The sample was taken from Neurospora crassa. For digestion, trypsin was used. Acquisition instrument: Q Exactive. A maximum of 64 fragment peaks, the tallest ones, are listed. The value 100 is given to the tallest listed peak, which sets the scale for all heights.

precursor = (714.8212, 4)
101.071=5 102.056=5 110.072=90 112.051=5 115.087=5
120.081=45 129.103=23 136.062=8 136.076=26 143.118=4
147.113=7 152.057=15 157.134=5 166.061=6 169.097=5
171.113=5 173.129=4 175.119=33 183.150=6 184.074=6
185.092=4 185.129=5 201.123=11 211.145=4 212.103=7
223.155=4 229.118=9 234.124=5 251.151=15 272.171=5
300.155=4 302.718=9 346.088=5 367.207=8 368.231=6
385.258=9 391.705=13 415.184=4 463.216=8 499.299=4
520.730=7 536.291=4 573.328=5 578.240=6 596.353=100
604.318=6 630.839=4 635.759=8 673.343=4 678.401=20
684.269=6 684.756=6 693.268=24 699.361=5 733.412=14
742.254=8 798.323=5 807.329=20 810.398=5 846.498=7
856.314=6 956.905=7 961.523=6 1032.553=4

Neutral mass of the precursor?
Neutral mass = 4 × (m/z − 1.00728) = 2855.256 Da.

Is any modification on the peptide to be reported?
Yes. To be listed: phosphorylation on S6.

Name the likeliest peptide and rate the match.
LGYRNS[Phospho]HDDDDDIDLADLHPNPLR
Probability: 0.99

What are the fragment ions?
mz,ion
596.353,y5
110.072,Imm-H
175.119,y1
136.076,Imm-Y
693.268,b12-H3PO4 2+
807.329,b14-H3PO4 2+
251.151,int LH
733.412,y6
201.123,int DI-CO
385.258,y3
229.118,int DI
635.759,b11-H3PO4 2+
742.254,b12 2+
367.207,y6 2+
463.216,b8-H3PO4 2+
212.103,int PN
956.905,b17-H3PO4 2+
520.730,b9-H3PO4 2+
846.498,y7
604.318,b5
961.523,y8
183.150,int PL-CO
368.231,y3-NH3
578.240,b10-H3PO4 2+
684.756,b11 2+
856.314,b14 2+
171.113,b2
810.398,b7-H3PO4
185.129,int LA
157.134,int LA-CO
346.088,int DDD
573.328,y10 2+
673.343,b6-H3PO4
143.118,a2
415.184,int DLAD
211.145,int PL
300.155,int DLA
1032.553,y9
499.299,y4
630.839,y11 2+
223.155,int LH-CO

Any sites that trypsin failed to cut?
Missed cleavages: 1; C-terminal to R4.